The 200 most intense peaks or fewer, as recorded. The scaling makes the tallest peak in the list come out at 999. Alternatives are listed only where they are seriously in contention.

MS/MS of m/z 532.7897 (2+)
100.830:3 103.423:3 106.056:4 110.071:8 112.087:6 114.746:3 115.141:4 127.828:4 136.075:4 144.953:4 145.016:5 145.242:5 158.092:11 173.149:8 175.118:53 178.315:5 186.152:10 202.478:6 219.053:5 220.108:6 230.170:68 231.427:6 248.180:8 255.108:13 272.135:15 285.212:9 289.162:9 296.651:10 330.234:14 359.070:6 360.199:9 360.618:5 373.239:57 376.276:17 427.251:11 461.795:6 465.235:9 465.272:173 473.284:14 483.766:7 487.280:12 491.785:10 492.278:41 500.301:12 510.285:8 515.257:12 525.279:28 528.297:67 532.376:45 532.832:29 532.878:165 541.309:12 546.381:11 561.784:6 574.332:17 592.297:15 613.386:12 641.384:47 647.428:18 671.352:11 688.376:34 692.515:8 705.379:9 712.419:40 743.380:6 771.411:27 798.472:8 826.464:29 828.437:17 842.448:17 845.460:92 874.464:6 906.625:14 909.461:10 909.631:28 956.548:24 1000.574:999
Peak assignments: 175.118 y1 +R, 289.162 y2 +N, 360.199 y3 +A, 473.284 y4 +L, 574.332 y5 +T, 688.376 y6 +N, 592.297 b3 +[TMT6plex]-M[Oxidation]NT, 705.379 b4 +L, 158.092 y1-NH3, 272.135 y2-NH3, 671.352 y6-NH3, 427.251 b2-CH4SO, 528.297 b3-CH4SO, 641.384 b4-CH4SO, 712.419 b5-CH4SO, 826.464 b6-CH4SO, 112.087 R-NH3 immonium, 230.170 cleaved tag
Best match: [TMT6plex]-M[Oxidation]NTLANR
Probability: 0.90
Mods: a TMT 6/10/11-plex tag on the N-terminus and oxidation on M1 | Elemental formula: C40[13C]4H78N13[15N]O14S | Calculated mass: 1063.5647 Da | Explained intensity: 18% | Protein match: Golgi SNAP receptor complex member 1 (GOSR1, A0A8C0MKX2) | Organism: Canis lupus

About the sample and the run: organism=Canis lupus familiaris. The sample: strain: MDCK-II. Protease for the digest: trypsin. Which instrument? Orbitrap Fusion Lumos.